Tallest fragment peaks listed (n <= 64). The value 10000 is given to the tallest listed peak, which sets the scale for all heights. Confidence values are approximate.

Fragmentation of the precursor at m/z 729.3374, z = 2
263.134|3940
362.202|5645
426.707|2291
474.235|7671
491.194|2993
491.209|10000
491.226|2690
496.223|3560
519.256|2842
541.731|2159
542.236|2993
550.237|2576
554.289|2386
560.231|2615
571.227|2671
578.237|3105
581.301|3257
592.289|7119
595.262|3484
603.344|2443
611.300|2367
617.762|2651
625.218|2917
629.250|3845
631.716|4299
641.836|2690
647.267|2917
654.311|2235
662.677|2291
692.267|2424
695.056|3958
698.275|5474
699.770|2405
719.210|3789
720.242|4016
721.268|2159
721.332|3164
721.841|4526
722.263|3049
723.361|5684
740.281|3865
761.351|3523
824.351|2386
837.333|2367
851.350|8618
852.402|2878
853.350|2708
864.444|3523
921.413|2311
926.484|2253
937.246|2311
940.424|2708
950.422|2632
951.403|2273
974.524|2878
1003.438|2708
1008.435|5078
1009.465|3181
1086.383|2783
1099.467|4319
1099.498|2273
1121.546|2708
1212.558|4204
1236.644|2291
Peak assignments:
y(4): 519.256
b(2): 263.134
b(3): 362.202
b(6): 723.361
b(7): 852.402
b(9): 1099.467
b(10): 1212.558
b(8)-H2O: 921.413
Possible peptides:
1. YVVPTYESC[+57.0215]LLN 90%
Modified residues: carbamidomethylation on C9 | Molecular formula: C66H100N14O21S | Theoretical neutral mass: 1456.6908 Da | Precursor error: -21.0 ppm | Precursor neutral mass: 1456.660 Da

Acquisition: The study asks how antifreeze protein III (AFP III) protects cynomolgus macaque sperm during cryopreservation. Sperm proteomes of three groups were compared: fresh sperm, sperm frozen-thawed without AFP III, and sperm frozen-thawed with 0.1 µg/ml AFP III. Recorded for this sample: organism: Macaca fascicularis; material: sperm. Digestion of the proteins employed trypsin. The data come from timsTOF Pro.